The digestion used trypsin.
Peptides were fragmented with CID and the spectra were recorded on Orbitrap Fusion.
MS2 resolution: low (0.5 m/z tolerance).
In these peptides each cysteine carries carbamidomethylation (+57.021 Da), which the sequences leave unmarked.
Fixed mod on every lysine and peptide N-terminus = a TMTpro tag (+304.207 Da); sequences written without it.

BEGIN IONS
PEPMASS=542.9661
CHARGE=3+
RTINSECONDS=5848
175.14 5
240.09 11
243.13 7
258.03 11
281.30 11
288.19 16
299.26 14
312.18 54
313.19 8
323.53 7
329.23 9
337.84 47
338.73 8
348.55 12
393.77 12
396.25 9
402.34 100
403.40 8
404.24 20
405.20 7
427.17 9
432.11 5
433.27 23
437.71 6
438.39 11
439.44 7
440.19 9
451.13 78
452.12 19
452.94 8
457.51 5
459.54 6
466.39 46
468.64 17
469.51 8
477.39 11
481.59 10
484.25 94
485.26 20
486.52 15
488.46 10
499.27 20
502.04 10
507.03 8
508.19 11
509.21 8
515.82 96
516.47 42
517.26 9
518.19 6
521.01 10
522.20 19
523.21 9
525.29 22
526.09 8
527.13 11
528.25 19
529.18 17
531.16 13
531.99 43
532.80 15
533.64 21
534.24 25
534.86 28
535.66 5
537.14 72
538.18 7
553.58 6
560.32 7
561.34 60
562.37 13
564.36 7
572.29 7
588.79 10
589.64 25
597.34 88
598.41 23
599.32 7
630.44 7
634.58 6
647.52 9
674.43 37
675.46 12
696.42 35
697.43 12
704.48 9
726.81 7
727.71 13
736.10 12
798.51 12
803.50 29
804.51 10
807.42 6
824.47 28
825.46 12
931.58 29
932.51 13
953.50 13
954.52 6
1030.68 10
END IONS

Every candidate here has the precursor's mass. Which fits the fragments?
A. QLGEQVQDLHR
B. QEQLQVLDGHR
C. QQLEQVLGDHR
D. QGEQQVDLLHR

C; QQLEQVLGDHR.

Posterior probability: 0.99
Peaks accounted for:
mz,ion
175.14,y1
299.26,y5++
312.18,y2
427.17,y3
433.27,b1
466.39,b5++
477.39,y8++
484.25,y4
485.26,y4 M+1
515.82,b6++
537.14,precursor-H2O+++
561.34,b2
562.37,b2 M+1
572.29,b7++
597.34,y5
598.41,y5 M+1
674.43,b3
675.46,b3 M+1
696.42,y6
697.43,y6 M+1
803.50,b4
804.51,b4 M+1
807.42,y7-NH3
824.47,y7
825.46,y7 M+1
931.58,b5
932.51,b5 M+1
953.50,y8
954.52,y8 M+1
1030.68,b6